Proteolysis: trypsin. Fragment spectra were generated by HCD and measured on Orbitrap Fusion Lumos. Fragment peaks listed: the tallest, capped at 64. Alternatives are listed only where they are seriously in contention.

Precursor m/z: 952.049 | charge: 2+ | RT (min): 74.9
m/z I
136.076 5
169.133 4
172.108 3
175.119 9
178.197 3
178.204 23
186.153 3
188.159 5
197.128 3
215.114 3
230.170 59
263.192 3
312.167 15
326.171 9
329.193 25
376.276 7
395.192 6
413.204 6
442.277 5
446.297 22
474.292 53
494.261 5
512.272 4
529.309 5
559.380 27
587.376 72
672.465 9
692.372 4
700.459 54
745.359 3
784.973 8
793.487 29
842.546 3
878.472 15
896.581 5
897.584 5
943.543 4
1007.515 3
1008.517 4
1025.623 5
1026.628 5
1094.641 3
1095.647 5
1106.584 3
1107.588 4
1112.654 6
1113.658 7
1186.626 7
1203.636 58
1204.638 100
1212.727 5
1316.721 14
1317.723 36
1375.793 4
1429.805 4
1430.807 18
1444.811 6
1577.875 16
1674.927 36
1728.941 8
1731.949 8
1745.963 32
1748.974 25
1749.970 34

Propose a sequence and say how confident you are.
- (+229.16)-PFLLPVESVYSIPGR - 0.99

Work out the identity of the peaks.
{"136.076": "immonium Y", "169.133": "int. PV-CO", "175.119": "y1", "197.128": "int. PV", "215.114": "y2-NH3", "230.170": "intact tag", "312.167": "y3-NH3", "326.171": "int. PVE", "329.193": "y3", "413.204": "int. PVES", "442.277": "y4", "446.297": "a2", "474.292": "b2", "512.272": "int. PVESV", "529.309": "y5", "559.380": "a3", "587.376": "b3", "672.465": "a4", "692.372": "y6", "700.459": "b4", "878.472": "y8", "896.581": "b6", "897.584": "b6 13C", "943.543": "precursor-NH3^2", "1007.515": "y9", "1008.517": "y9 13C", "1025.623": "b7", "1026.628": "b7 13C", "1094.641": "b8-H2O", "1106.584": "y10", "1107.588": "y10 13C", "1112.654": "b8", "1113.658": "b8 13C", "1203.636": "y11", "1316.721": "y12", "1429.805": "y13"}

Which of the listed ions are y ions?
y1, y3, y4, y5, y6, y8, y9, y10, y11, y12 and y13.

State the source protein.
Elongation factor Tu, mitochondrial (Tufm, Q8BFR5), residues 257 to 271.

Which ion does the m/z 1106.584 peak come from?
That peak, m/z 1106.584, is y10: the last 10 residues (VESVYSIPGR), charge 1+.